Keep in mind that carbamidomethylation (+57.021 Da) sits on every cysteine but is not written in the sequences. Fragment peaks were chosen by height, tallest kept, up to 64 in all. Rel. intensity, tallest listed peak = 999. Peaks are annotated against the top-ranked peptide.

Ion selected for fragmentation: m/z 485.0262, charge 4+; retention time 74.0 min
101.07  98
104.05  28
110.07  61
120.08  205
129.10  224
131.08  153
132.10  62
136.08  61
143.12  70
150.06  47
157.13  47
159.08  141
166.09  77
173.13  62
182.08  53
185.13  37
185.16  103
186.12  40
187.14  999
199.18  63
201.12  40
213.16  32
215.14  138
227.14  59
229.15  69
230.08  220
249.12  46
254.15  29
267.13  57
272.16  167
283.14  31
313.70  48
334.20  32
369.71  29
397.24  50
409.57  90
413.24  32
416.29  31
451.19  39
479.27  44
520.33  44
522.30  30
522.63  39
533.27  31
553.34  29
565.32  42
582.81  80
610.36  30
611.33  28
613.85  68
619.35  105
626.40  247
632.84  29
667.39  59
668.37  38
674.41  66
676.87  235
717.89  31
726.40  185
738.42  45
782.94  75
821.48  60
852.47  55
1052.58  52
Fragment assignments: 132.10 y1 +L, 416.29 y4 +KVG, 553.34 y5 +H, 667.39 y7 +GG, 334.20 y7(2+), 738.42 y8 +A, 369.71 y8(2+), 852.47 y9 +N, 1052.58 y11 +SI, 619.35 y13(2+) +GK, 413.24 y13(3+), 676.87 y14(2+) +D, 726.40 y15(2+) +V, 782.94 y16(2+) +L, 522.30 y16(3+), 215.14 b2 +TL, 717.89 y15-NH3(2+), 187.14 a2, 131.08 int. SA-CO, 157.13 int. AL-CO, 159.08 int. SA, 173.13 int. LS-CO, 185.13 int. AL, 185.16 int. LV-CO, 186.12 int. GK, 201.12 int. LS, 213.16 int. LV, 254.15 int. LSA-H2O, 272.16 int. LSA, 110.07 imm H, 522.63 y16(3+) isotope
Best candidate: TLSALVDGKSINAGGHKVGL
Reliability: 0.99
Also possible: n/a
Modified residues: none; Error: +0.8 ppm; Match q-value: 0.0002; From protein: Non-selective voltage-gated ion channel VDAC2 (VDAC2, P45880); Residues: 269-288; Protein's organism: Homo sapiens; Measured neutral mass: 1936.076 Da

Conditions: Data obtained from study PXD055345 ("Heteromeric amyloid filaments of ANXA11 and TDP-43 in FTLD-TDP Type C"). The sample originates from Homo sapiens. Proteolysis was carried out with chymotrypsin. Mass spectrometer Q Exactive Plus, fragmentation HCD.